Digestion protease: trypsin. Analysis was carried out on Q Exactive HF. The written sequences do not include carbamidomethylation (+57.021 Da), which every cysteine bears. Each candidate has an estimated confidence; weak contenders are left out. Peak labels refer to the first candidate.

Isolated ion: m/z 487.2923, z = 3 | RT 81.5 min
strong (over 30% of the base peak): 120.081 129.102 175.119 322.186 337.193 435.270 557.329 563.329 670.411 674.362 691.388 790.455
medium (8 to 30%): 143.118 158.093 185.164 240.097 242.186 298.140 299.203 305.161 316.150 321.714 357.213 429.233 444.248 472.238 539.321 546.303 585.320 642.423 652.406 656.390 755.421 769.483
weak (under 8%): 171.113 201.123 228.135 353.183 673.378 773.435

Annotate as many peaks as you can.
175.119 y1, 322.186 y2, 435.270 y3, 563.329 y4, 691.388 y5, 790.455 y6, 242.186 b2, 357.213 b3, 444.248 b4, 557.329 b5, 670.411 b6, 769.483 b7, 158.093 y1-NH3, 305.161 y2-NH3, 546.303 y4-NH3, 674.362 y5-NH3, 773.435 y6-NH3, 539.321 b5-H2O, 652.406 b6-H2O, 642.423 a6, 201.123 internal-SL, 228.135 internal-VQ, 298.140 internal-DSL-H2O, 316.150 internal-DSL, 429.233 internal-DSLL, 120.081 immonium F

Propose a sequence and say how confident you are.
LKDSLLVQQLFR (near certain, 98%)

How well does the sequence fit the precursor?
A theoretical m/z of 487.2926 puts the error at -0.5 ppm.

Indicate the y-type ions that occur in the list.
y1, y2, y3, y4, y5 and y6.

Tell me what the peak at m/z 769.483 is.
The signal at m/z 769.483 corresponds to b7, namely the first 7 residues (LKDSLLV), charge 1+.